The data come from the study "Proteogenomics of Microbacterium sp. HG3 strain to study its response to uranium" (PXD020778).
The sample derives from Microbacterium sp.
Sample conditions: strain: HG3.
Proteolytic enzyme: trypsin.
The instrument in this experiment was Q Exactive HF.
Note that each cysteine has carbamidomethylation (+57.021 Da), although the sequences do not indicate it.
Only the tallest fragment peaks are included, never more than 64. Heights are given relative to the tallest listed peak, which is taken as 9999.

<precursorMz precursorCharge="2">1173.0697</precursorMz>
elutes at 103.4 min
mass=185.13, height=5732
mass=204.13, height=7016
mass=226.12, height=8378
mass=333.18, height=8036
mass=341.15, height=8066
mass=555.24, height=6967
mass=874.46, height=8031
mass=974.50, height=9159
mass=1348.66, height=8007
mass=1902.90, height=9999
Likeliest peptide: ALTGTPQDVDMGWVDVDLVEGK
Match confidence: 0.60
Runners-up: another sequence or form, 0.40
Precursor neutral mass: 2344.125 Da
Marked peaks:
341.15  int PQD
333.18  y3
874.46  y8
204.13  y2
555.24  int PQDVD
185.13  b2